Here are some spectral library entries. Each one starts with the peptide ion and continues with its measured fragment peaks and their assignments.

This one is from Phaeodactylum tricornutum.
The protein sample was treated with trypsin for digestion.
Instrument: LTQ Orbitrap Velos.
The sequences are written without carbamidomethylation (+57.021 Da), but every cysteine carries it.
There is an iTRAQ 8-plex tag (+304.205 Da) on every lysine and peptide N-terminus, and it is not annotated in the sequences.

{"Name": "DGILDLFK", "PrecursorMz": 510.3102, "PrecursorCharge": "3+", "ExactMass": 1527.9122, "masses": [129.103, 133.061, 136.075, 139.087, 141.102, 143.102, 145.103, 147.108, 149.117, 157.097, 161.111, 163.112, 188.112, 201.124, 201.184, 203.183, 205.190, 215.121, 219.194, 221.195, 223.201, 229.118, 233.132, 233.165, 272.672, 281.678, 292.148, 295.674, 296.197, 299.695, 305.211, 322.237, 342.201, 352.218, 380.199, 406.260, 420.237, 443.269, 449.266, 450.315, 451.316, 461.303, 476.259, 477.259, 519.336, 544.338, 562.347, 572.334, 580.372, 589.342, 590.343, 597.384, 598.384, 703.426, 711.469, 739.422, 800.440, 808.497, 817.451, 818.454, 826.496, 903.537, 931.537, 939.584], "heights": [1.7, 1.9, 2.0, 1.8, 2.2, 3.0, 4.7, 3.4, 1.7, 1.4, 1.2, 1.2, 1.1, 11.9, 12.2, 2.3, 3.4, 2.4, 17.0, 3.5, 5.2, 21.0, 2.0, 4.8, 2.0, 1.5, 1.3, 1.7, 2.7, 14.4, 8.8, 1.9, 2.9, 3.3, 2.9, 1.4, 18.0, 1.4, 1.4, 4.3, 89.0, 1.2, 2.6, 50.5, 2.1, 1.2, 21.6, 3.2, 1.3, 4.6, 83.7, 3.1, 72.0, 14.6, 11.4, 2.4, 1.4, 1.2, 4.9, 100.0, 15.6, 1.7, 12.8, 2.6], "ion": ["", "", "", "", "", "", "", "", "", "", "", "", "", "int LD-28", "", "", "", "", "", "", "", "int LD", "", "", "", "", "", "", "", "y2(2+)", "tag ion", "", "int ILD", "", "", "", "b1", "", "a2", "", "y1", "", "", "b2", "", "", "a3", "b3-18", "y2-18", "", "b3", "", "y2", "b4", "y3", "", "b5-18", "", "", "b5", "y4", "a6", "b6", "y5"]}
Estimated confidence: secure, 99%

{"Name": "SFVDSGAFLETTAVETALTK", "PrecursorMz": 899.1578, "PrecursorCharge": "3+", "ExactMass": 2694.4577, "masses": [141.094, 143.101, 145.109, 173.092, 185.092, 201.184, 203.183, 205.190, 213.087, 219.194, 221.194, 223.201, 229.118, 243.134, 256.129, 261.160, 296.124, 305.210, 326.170, 363.130, 390.202, 392.242, 440.226, 449.235, 451.315, 452.311, 462.199, 467.309, 484.751, 539.311, 552.363, 558.285, 575.286, 614.828, 638.379, 665.446, 667.387, 679.350, 720.864, 729.874, 736.483, 749.384, 753.409, 762.386, 771.391, 784.401, 806.909, 837.535, 877.172, 897.456, 948.563, 952.473, 965.561, 966.572, 968.495, 1065.641, 1114.577, 1115.565, 1136.683, 1228.646, 1237.727, 1338.770, 1357.694, 1458.744], "heights": [6.9, 7.3, 10.4, 7.1, 13.0, 20.3, 8.5, 6.1, 10.6, 28.3, 12.9, 9.0, 7.9, 16.4, 6.8, 9.5, 6.9, 17.4, 10.5, 21.7, 11.6, 9.2, 8.2, 6.3, 73.4, 9.8, 19.5, 7.4, 33.6, 10.0, 85.8, 50.2, 8.3, 48.1, 17.1, 60.0, 6.9, 35.6, 9.8, 13.3, 40.5, 6.3, 16.9, 49.4, 29.7, 6.3, 31.8, 47.0, 7.5, 19.0, 11.2, 11.7, 5.5, 54.9, 100.0, 38.7, 5.9, 97.6, 16.6, 46.9, 8.7, 7.6, 30.2, 6.6], "ion": ["", "", "", "int TA", "", "", "", "", "", "", "", "", "int VE", "int LE", "", "int FL", "", "tag ion", "", "", "int FLE", "b1", "", "", "y1", "", "", "", "", "b2", "y2", "", "", "", "b3", "y3", "", "", "", "", "y4", "", "b4", "", "", "", "", "y5", "", "b6", "y6-18", "", "", "y6", "b7", "y7", "", "b8", "y8", "b9", "y9", "y10", "b10", "b11"]}
Estimated confidence: secure, 99%